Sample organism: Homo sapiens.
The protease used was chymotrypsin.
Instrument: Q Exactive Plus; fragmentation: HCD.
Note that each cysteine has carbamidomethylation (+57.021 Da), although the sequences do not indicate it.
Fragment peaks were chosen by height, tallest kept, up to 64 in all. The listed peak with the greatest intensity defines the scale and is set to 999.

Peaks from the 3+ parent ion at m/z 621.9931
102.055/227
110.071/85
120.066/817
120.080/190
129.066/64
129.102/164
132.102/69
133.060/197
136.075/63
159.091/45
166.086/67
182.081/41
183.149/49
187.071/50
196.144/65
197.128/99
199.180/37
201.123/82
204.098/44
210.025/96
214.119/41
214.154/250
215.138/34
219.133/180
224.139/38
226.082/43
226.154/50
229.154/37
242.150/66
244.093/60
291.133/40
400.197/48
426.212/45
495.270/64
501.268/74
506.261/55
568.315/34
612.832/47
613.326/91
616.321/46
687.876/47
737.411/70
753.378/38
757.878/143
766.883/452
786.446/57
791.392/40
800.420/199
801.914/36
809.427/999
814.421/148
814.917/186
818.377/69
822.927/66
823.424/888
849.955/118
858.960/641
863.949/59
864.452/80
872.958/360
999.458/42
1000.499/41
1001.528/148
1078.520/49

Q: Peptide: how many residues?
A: Residues: 17.

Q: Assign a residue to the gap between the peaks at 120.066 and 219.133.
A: The residue mass of valine (V) is 99.068, which matches the gap of 99.067.

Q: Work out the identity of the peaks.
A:
| m/z | ion |
|---|---|
| 823.424 | b15^2 |
| 120.066 | y1 |
| 858.960 | y16-H2O^2 |
| 766.883 | b14^2 |
| 872.958 | b16^2 |
| 102.055 | a1 |
| 120.080 | imm F |
| 814.917 | b15-NH3^2 |
| 219.133 | y2 |
| 814.421 | b15-H2O^2 |
| 757.878 | b14-H2O^2 |
| 201.123 | y2-H2O |
| 864.452 | b16-NH3^2 |
| 737.411 | y14^2 |
| 818.377 | b7 |
| 244.093 | b2 |
| 863.949 | b16-H2O^2 |
| 786.446 | y8 |
| 1078.520 | b9 |
| 687.876 | y13^2 |
| 616.321 | precursor-NH3^3 |
| 226.082 | b2-H2O |
| 568.315 | int PRGSGI |

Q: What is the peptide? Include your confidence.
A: ENFVGRDFLPRGSGIVT (99%)

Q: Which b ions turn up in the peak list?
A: b2, b7, b9, b14, b15 and b16.

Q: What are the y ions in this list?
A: y1, y2, y8, y13 and y14.

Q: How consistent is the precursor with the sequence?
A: The m/z should be 621.9952 in theory, so the error is -3.4 ppm.